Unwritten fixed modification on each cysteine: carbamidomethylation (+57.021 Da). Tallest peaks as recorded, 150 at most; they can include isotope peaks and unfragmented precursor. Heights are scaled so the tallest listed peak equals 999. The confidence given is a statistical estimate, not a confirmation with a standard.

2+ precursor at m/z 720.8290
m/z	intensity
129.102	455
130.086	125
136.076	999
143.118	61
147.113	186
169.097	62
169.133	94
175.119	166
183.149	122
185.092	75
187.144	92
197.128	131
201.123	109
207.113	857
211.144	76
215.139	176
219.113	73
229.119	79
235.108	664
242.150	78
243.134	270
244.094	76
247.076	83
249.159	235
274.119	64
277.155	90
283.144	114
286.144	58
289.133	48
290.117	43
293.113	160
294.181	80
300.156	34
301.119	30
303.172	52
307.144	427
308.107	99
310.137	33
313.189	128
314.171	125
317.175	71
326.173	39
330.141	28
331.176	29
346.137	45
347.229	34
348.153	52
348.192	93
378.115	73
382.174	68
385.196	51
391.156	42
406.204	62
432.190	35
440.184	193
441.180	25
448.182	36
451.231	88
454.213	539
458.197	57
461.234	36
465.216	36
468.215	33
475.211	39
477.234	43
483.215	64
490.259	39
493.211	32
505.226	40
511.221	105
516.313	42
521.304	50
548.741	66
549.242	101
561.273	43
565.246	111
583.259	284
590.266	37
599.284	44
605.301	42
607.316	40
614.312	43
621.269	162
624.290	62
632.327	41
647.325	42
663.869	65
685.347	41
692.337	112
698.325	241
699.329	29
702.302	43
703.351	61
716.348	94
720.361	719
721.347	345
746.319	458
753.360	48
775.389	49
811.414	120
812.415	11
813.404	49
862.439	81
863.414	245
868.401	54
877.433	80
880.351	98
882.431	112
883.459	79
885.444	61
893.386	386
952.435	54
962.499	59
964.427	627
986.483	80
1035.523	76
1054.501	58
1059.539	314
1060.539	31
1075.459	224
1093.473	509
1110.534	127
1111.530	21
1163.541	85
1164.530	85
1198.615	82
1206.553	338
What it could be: {"AYLEAFYEFCK": 0.99}
Monoisotopic mass: 1439.6431 Da | Precursor error: +0.2 ppm | Cleavages seen: 9 of 10 | From protein: V-type proton ATPase subunit (g.28641, A0A1B6FVK2) | Observed mass: 1439.643 Da
Assignments: 136.076 (imm. Y), 207.113 (a2), 235.108 (b2), 964.427 (y7), 454.213 (y3), 1093.473 (y8), 746.319 (y5), 129.102 (y1-H2O), 307.144 (y2), 893.386 (y6), 1206.553 (y9), 583.259 (y4), 243.134 (LE internal), 249.159 (YL-CO internal), 1075.459 (y8-H2O), 440.184 (FYE internal), 147.113 (y1), 215.139 (LE-CO internal), 293.113 (YE internal), 130.086 (y1-NH3), 314.171 (LEA internal), 565.246 (y4-H2O), 511.221 (EAFY internal), 308.107 (FC internal), 348.192 (b3), 277.155 (YL internal), 219.113 (AF internal), 382.174 (AFY internal), 289.133 (y2-H2O), 290.117 (y2-NH3), 477.234 (b4)

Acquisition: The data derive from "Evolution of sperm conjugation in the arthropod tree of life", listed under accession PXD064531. Recorded for this sample: organism: Cuerna striata; material: spermatostyles (pooled from several males); extract: SDS-PAGE gel slice, in-gel tryptic digest; fraction: gel slice 4. enzyme=trypsin. The peptides were measured on Orbitrap Fusion Lumos.